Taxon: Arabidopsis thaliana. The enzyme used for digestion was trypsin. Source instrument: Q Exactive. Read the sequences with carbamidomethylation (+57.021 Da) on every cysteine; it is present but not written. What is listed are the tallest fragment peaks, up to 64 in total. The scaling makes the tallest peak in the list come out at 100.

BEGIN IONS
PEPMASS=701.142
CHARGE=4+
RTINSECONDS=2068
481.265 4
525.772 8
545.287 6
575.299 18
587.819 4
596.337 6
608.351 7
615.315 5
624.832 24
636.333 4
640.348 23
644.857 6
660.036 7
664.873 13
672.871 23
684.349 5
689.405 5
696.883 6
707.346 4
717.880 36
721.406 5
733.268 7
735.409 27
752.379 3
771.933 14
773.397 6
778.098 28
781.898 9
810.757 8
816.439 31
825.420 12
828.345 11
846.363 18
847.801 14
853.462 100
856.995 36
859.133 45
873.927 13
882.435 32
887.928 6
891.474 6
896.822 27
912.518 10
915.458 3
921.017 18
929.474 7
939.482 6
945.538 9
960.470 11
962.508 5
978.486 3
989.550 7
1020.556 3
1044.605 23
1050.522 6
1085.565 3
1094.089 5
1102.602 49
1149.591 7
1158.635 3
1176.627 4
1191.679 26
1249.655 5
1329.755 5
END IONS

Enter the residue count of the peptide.
Number of residues: 24.

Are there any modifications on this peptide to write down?
None.

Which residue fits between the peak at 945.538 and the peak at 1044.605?
The observed gap, 99.067, agrees with the residue mass of valine (V), 99.068.

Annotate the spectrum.
y8 945.54, y9 +V 1044.61, y10 +F 1191.68, y10²⁺ 596.34, y11²⁺ +H 664.87, y12²⁺ +L 721.41, y13²⁺ +T 771.93, y15²⁺ +GL 857.00, y16²⁺ +Q 921.02, y17²⁺ +H 989.55, y17³⁺ 660.04, y19²⁺ +PE 1102.60, y19³⁺ 735.41, y20³⁺ +K 778.10, y21³⁺ +D 816.44, y22³⁺ +Q 859.13, y23³⁺ +L 896.82, y23⁴⁺ 672.87, b8²⁺ 481.27, b9²⁺ +Q 545.29, y10-NH3²⁺ 587.82, y16-NH3²⁺ 912.52, y19-NH3²⁺ 1094.09, b20-H2O²⁺ 1176.63, precursor-NH3⁴⁺ 696.88

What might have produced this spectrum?
LLQDKPEHQGLTLHFVEDRLATLK, probability 99%